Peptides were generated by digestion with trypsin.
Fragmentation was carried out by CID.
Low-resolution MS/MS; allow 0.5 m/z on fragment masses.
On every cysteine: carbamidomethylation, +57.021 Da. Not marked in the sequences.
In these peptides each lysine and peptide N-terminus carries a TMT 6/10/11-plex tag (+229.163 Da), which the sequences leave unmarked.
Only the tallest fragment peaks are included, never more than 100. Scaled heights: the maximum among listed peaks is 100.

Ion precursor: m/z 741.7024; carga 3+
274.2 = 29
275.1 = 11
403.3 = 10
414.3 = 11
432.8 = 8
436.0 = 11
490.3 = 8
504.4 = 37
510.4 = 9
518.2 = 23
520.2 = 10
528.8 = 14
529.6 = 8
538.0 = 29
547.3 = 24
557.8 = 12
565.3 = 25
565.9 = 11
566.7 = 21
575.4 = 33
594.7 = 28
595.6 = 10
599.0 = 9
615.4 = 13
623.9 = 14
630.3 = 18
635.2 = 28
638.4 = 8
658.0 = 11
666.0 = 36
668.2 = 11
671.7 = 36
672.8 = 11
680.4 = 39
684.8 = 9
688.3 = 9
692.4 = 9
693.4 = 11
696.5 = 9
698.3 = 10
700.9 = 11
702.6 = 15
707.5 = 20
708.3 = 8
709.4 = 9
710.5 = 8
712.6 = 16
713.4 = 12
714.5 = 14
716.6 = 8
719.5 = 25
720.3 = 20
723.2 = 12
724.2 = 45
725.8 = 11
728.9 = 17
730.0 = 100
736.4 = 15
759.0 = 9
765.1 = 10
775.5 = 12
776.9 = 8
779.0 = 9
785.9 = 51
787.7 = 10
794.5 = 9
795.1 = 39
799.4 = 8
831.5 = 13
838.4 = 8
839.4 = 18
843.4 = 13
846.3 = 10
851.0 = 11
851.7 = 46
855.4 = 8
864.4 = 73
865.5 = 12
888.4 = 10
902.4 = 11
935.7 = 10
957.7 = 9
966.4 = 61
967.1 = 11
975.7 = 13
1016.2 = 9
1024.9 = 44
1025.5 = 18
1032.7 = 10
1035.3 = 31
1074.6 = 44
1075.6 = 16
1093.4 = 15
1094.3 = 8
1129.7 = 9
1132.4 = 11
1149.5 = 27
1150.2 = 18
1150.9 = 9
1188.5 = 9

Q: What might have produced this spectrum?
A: ALSENSGM(+15.99)NPIQTMTEVR
ID confidence: 99%
Other contenders: none

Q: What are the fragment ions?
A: 274.2 is y2 +VR | 403.3 is y3 +E | 504.4 is y4 +T | 635.2 is y5 +M | 864.4 is y7 +QT | 1074.6 is y9 +PI | 538.0 is y9²⁺ | 594.7 is y10²⁺ +N | 668.2 is y11²⁺ +M(+15.99) | 414.3 is b2 +AL | 630.3 is b4 +SE | 831.5 is b6 +NS | 888.4 is b7 +G | 1035.3 is b8 +M(+15.99) | 1149.5 is b9 +N | 575.4 is b9²⁺ | 623.9 is b10²⁺ +P | 680.4 is b11²⁺ +I | 795.1 is b13²⁺ +QT | 975.7 is b16²⁺ +MTE | 1024.9 is b17²⁺ +V | 785.9 is b13-H2O²⁺ | 851.7 is b14-H2O²⁺ | 966.4 is b16-H2O²⁺ | 865.5 is y7+i | 1075.6 is y9+i